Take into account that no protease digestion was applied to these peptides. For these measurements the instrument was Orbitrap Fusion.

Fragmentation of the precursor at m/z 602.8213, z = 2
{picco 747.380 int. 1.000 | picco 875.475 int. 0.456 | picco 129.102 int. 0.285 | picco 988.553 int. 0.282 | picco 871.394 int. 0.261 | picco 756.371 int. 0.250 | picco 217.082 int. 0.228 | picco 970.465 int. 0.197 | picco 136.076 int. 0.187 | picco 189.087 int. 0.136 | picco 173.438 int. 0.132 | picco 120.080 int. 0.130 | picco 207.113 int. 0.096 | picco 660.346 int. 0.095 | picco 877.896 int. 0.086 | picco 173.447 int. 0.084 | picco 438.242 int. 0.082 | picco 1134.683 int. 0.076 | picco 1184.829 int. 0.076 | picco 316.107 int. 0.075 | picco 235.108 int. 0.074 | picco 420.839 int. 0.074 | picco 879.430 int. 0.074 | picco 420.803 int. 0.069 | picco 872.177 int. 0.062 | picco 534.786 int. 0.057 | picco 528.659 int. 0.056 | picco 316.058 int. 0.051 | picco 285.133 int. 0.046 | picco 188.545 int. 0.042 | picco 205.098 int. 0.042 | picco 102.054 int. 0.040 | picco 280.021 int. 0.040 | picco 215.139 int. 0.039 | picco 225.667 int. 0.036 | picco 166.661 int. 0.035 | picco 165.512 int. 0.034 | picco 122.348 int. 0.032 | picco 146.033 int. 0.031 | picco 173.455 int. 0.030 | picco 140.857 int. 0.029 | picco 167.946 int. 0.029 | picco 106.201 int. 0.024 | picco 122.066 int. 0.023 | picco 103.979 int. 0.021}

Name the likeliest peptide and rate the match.
SELKSGRLEW (99%)

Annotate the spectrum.
747.380,y6
875.475,y7
988.553,y8
217.082,b2
189.087,a2
660.346,y5
438.242,y7++
205.098,y1
102.054,imm(E)